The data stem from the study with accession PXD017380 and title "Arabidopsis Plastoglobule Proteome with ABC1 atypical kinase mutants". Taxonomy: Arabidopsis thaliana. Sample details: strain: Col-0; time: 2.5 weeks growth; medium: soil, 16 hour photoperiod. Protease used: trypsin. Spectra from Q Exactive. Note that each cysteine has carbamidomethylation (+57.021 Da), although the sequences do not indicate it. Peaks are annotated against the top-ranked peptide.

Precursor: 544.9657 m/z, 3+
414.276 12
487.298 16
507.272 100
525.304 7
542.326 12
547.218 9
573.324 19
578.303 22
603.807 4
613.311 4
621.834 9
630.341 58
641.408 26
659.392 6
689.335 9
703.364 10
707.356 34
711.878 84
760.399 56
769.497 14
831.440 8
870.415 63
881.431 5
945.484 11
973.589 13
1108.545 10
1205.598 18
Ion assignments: 414.276 (y4); 542.326 (y5 +Q); 641.408 (y6 +V); 769.497 (y7 +K); 973.589 (y9 +GF); 487.298 (y9^2); 573.324 (y11^2 +GD); 630.341 (y12^2 +N); 711.878 (y13^2 +Y); 760.399 (y14^2 +P); 507.272 (y14^3); 525.304 (y5-17); 621.834 (y12-17^2); 703.364 (y13-17^2); 547.218 (internal-PYNGD)
Best hit: LPYNGDGFKVQVPAK (prob. 0.99)
Mods: none | Formula: C76H117N19O21 | Theoretical neutral mass: 1631.8671 Da | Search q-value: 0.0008 | Organism: Arabidopsis thaliana | Cleavage: one end was not made by the enzyme